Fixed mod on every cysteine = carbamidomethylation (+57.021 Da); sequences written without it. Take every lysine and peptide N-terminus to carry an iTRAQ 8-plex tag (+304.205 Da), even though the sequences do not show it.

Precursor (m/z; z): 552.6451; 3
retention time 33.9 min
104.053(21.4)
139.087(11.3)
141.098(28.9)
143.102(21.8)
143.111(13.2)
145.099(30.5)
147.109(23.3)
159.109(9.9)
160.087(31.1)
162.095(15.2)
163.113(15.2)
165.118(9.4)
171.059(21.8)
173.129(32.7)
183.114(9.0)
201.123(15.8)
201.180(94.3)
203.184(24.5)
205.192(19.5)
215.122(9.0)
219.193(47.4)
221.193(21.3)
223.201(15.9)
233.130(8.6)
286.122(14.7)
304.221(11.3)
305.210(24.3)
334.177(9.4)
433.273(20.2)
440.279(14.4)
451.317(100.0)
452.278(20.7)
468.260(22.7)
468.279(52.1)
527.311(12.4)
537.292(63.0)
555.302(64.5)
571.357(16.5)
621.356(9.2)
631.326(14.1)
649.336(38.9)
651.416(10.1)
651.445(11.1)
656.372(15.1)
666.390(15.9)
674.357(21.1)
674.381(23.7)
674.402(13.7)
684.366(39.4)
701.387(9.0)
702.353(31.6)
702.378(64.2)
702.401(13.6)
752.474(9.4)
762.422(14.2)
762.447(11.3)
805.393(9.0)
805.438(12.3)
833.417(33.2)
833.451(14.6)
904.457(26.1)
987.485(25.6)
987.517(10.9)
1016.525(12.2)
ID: YSFMATVTK, 99%
Modified residues: only the fixed ones; Precursor mass error: -4.8 ppm; Matched intensity: 37%; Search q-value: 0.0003; Protein match: S-adenosylhomocysteine hydrolase-like protein 1 (Ahcyl1, Q80SW1); Residues whose order the peaks leave open: V7-T8
Assigned peaks:
mz,ion
451.317,y1
555.302,b2
702.378,b3
537.292,b2-H2O
468.279,b1
684.366,b3-H2O
833.417,b4
904.457,b5
987.485,b6-H2O
674.381,a3
104.053,immonium M
440.279,a1
527.311,a2
651.445,y3
752.474,y4

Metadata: The sample was prepared from Mus musculus. The sample: material: cultured fibroblast cells; time: 24 h treatment; medium: DMEM with 10% fetal bovine serum; mixed in run: normal NIH-3T3 and Ras-transformed NIH-3T3 cells treated with vehicle (DMSO), geldanamycin, PU-H71 or pochoxime A. Protease used: trypsin. Instrument used: TripleTOF 5600.